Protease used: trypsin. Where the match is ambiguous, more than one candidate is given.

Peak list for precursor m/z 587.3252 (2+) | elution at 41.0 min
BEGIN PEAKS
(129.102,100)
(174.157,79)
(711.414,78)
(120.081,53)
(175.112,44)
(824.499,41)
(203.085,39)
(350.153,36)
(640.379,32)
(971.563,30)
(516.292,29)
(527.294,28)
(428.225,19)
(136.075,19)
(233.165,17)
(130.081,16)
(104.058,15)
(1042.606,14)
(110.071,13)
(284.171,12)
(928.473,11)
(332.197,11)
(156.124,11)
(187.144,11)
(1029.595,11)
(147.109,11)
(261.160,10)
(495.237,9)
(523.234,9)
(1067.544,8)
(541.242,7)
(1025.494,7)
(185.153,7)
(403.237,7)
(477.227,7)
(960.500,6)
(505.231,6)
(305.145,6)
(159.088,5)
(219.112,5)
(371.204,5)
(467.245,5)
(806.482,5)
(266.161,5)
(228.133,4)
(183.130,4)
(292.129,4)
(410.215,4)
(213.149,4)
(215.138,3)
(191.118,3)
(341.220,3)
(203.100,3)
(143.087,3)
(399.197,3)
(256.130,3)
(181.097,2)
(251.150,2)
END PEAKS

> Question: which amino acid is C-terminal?
Lysine (K).

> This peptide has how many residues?
It has 11 residues.

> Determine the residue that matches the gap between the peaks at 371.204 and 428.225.
Measured gap 57.021 versus residue mass 57.021: a match to glycine (G).

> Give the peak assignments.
{"y2 +HK": 284.17, "y3 +S": 371.20, "y4 +G": 428.23, "y5 +V": 527.29, "y6 +I": 640.38, "y7 +A": 711.41, "y8 +L": 824.50, "y9 +F": 971.56, "y10 +A": 1042.61, "b2 +MA": 203.09, "b3 +F": 350.15, "y1-H2O": 129.10, "y2-H2O": 266.16, "y4-H2O": 410.22, "y8-H2O": 806.48, "internal-AF-CO": 191.12, "internal-AF": 219.11, "internal-FL-CO": 233.17, "internal-FL": 261.16, "internal-AFL": 332.20, "internal-AIVG": 341.22, "internal-AFLA": 403.24, "imm(H)": 110.07, "imm(F)": 120.08}

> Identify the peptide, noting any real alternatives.
  MAFLAIVGSHK - high

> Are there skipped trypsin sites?
No, none.